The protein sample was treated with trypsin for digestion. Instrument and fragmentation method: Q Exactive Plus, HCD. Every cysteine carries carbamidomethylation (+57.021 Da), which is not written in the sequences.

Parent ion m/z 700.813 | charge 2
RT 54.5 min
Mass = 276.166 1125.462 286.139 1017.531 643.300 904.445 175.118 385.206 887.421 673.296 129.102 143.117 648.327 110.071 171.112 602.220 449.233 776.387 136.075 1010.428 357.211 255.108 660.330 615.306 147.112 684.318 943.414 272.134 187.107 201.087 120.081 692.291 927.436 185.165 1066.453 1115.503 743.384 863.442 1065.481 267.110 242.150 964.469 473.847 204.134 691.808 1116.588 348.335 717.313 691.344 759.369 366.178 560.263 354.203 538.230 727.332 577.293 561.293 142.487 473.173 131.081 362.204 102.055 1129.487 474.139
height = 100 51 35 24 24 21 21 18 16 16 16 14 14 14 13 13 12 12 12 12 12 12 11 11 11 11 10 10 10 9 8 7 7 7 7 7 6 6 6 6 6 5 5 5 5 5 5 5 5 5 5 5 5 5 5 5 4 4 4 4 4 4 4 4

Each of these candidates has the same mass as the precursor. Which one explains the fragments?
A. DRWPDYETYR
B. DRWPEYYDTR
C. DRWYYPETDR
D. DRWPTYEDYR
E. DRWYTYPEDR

It is B, DRWPEYYDTR.

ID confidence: 99%
Ions assigned: {"175.118": "y1", "276.166": "y2", "717.313": "y5", "943.414": "y7", "1129.487": "y8", "643.300": "y9²⁺", "272.134": "b2", "684.318": "b5", "1010.428": "b7", "1125.462": "b8", "255.108": "b2-NH3", "691.808": "precursor-H2O²⁺", "692.291": "precursor-NH3²⁺", "102.055": "E immonium", "136.075": "Y immonium"}
Probable second peptide in the scan: GLDVIQQAQSGTGK (2+, m/z 701.37): y1 147.112, b2 171.112, y2 204.134, b3 286.139, y4 362.204, b4 385.206, y5 449.233, y6 577.293, y7 648.327, y8 776.387, y9 904.445, y10 1017.531